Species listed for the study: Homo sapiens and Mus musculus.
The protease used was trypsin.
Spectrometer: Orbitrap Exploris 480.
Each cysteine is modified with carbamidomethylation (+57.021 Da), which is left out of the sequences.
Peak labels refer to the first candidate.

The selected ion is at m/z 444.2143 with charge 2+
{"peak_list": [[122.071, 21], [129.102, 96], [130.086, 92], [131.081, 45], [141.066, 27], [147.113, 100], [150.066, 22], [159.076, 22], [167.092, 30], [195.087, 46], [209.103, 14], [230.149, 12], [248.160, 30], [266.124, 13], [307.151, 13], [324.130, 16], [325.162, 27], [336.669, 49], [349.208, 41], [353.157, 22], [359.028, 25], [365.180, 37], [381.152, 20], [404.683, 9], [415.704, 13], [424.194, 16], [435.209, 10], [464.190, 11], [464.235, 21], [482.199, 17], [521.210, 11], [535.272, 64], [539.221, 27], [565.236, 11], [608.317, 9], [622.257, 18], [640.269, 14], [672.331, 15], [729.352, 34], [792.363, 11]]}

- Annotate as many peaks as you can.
  147.113 (y1 +K) | 248.160 (y2 +T) | 349.208 (y3 +T) | 464.235 (y4 +D) | 535.272 (y5 +A) | 672.331 (y6 +H) | 336.669 (y6^2+) | 729.352 (y7 +G) | 365.180 (y7^2+) | 415.704 (y8^2+ +T) | 159.076 (b2 +GT) | 353.157 (b4 +GH) | 424.194 (b5 +A) | 539.221 (b6 +D) | 640.269 (b7 +T) | 129.102 (y1-H2O) | 130.086 (y1-NH3) | 230.149 (y2-H2O) | 141.066 (b2-H2O) | 521.210 (b6-H2O) | 622.257 (b7-H2O) | 131.081 (a2) | 325.162 (a4) | 435.209 (precursor-H2O^2+) | 167.092 (int. GH-CO) | 195.087 (int. GH) | 209.103 (int. HA) | 266.124 (int. GHA) | 324.130 (int. HAD) | 381.152 (int. GHAD)

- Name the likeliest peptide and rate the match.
  1. GTGHADTTK: 99%

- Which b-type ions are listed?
  b2, b4, b5, b6 and b7.